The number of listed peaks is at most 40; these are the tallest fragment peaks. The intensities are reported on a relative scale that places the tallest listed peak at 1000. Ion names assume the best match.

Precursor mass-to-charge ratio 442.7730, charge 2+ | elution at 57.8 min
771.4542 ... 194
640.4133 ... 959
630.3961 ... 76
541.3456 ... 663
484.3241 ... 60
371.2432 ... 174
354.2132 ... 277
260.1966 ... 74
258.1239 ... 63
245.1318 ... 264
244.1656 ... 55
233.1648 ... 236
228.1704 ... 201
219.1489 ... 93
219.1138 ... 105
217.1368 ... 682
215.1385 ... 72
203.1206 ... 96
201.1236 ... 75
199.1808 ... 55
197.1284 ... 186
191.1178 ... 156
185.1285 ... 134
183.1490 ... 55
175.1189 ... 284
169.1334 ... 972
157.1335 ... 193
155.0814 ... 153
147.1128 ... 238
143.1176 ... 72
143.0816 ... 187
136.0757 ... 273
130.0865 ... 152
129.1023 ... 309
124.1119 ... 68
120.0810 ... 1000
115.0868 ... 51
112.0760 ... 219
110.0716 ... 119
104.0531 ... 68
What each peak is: y1 175.1189, y3 371.2432, y4 484.3241, y5 541.3456, y6 640.4133, y7 771.4542, b2 245.1318, y3-NH3 354.2132, a2 217.1368, imm M 104.0531
Plausible peptides:
#1 LMVGLPVR [almost certain]
Modifications: none; Chemical formula: C40H73N11O9S; Monoisotopic mass: 883.5313 Da; Matched intensity: 39%; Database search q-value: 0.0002; Protein's organism: Drosophila melanogaster; Measured neutral mass: 883.531 Da; Order taken from the database: P6-V7

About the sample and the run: Organism(s): Drosophila melanogaster. The protease used was trypsin. Tandem mass spectra were obtained on Q Exactive by means of HCD fragmentation.